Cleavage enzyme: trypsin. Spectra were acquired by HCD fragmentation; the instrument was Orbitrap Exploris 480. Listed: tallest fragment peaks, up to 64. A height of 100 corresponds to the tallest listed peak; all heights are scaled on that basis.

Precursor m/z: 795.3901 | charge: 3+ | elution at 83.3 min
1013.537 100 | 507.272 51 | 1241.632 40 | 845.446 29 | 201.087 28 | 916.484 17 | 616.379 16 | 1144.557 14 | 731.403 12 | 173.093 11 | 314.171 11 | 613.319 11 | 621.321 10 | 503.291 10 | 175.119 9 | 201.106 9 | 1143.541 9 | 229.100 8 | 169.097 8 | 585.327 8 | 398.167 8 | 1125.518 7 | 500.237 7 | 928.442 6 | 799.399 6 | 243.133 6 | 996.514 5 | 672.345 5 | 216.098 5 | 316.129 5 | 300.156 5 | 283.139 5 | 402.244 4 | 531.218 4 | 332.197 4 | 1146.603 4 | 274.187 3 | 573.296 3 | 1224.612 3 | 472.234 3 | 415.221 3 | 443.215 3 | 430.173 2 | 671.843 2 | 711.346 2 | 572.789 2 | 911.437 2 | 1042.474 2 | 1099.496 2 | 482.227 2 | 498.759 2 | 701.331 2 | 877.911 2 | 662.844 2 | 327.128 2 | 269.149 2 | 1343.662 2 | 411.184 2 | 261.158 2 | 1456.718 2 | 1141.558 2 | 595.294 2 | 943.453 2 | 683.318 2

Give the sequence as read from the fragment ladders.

The 3+ precursor ion, m/z 795.3901, has neutral mass 2383.148 Da.

Here is the y series, read from the C-terminus and starting from water plus a proton (19.018):
y1 175.119: +156.101 = R
y2 274.187: +99.068 = V
y3 402.244: +128.057 = Q
y4 503.291: +101.047 = T
y5 616.379: +113.088 = L/I
y6 731.403: +115.024 = D
y7 845.446: +114.043 = N
y8 916.484: +71.038 = A
y9 1013.537: +97.053 = P
y11 1241.632: +228.095 = a mass that would fit D + L/I, or E + V, or M + P, or N + N
y13 1456.718: +215.086 = a mass that would fit N + T, or Q + S
Beyond the last y ion, up to the whole peptide (MH+): 927.44 = a gap (residues unknown)

From a start of one proton (1.007), the b ions read from the N-terminal end:
b2 201.087: +200.080 = a mass that would fit A + E, or C + P
b3 314.171: +113.084 = L/I
b4 443.215: +129.044 = E
b5 500.237: +57.022 = G
b6 613.319: +113.082 = L/I
b7 799.399: +186.080 = W
b8 928.442: +129.043 = E
b9 1042.474: +114.032 = N
b10 1143.541: +101.067 = T

Sequence with mass gaps: [200.080]LEGLWENT[228.095]PANDLTQVR. L stands for leucine or isoleucine, which have the same mass.

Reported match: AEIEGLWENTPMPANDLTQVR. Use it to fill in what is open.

200.080: AE, 200.080 by calculation
228.095: PM, 228.093 by calculation
Calculated mass 2383.148 Da; observed 2383.148 Da.

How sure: high, 99%
Interpreted peaks:
  175.119 y1
  274.187 y2
  402.244 y3
  503.291 y4
  616.379 y5
  731.403 y6
  845.446 y7
  916.484 y8
  1013.537 y9
  507.272 y9++
  572.789 y10++
  1241.632 y11
  621.321 y11++
  671.843 y12++
  1456.718 y13
  201.087 b2
  314.171 b3
  443.215 b4
  500.237 b5
  613.319 b6
  799.399 b7
  928.442 b8
  1042.474 b9
  1143.541 b10
  996.514 y9-NH3
  498.759 y9-NH3++
  1224.612 y11-NH3
  662.844 y12-H2O++
  877.911 y15-NH3++
  482.227 b5-H2O
  1125.518 b10-H2O
  173.093 a2
  415.221 a4
  585.327 a6
  169.097 int(PA)
  201.106 int(PM-CO)
  216.098 int(NT)
  229.100 int(PM)
  243.133 int(EI)
  283.139 int(PAN)
  300.156 int(IEG)
  316.129 int(WE)
  398.167 int(PAND)
  430.173 int(WEN)
  531.218 int(WENT)
  573.296 y10++ isotope